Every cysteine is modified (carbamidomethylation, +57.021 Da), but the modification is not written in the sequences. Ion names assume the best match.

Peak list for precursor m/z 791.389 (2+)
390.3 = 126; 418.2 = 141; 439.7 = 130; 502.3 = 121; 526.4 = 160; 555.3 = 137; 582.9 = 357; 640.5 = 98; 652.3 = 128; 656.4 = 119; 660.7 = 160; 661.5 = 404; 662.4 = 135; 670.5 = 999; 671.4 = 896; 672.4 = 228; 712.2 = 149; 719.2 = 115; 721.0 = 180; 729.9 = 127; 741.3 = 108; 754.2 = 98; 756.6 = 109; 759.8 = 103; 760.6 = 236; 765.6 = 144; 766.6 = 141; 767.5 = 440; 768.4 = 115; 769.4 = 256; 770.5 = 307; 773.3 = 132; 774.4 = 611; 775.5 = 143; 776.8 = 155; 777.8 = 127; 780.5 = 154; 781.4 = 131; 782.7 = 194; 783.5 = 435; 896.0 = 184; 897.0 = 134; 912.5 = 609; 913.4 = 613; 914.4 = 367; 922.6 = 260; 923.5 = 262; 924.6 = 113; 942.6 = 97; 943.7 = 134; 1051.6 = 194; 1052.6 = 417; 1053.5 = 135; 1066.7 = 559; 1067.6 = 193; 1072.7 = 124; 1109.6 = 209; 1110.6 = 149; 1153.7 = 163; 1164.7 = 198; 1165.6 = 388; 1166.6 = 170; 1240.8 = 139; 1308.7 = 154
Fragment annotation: 502.3 y5, 670.5 y7 +PA, 922.6 y9 +HD, 1051.6 y10 +E, 526.4 y10^2, 1164.7 y11 +I, 582.9 y11^2, 418.2 b4, 912.5 b8, 390.3 a4, 782.7 precursor-H2O^2
Sequences that fit:
- TCGVIEHDPAGGIQK, 90%
Share of listed intensity explained: 22% | Bonds covered: 5 of 14 | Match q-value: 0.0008 | Residues whose order the peaks leave open: T1-V4, H7-D8, P9-A10, G11-K15

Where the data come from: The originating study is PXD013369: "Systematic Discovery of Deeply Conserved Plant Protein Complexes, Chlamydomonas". Species: Chlamydomonas reinhardtii. Recorded for this sample: run type: fraction series; strain: UTEX 2337 (cell wall-less); material: whole cells; extract: nuclear extract (CelLytic PN kit); method: size exclusion fractionation (BioSep-SEC-s4000), Orbitrap Fusion; fraction: 27. Digest: trypsin. Low-resolution MS/MS; allow 0.5 m/z on fragment masses.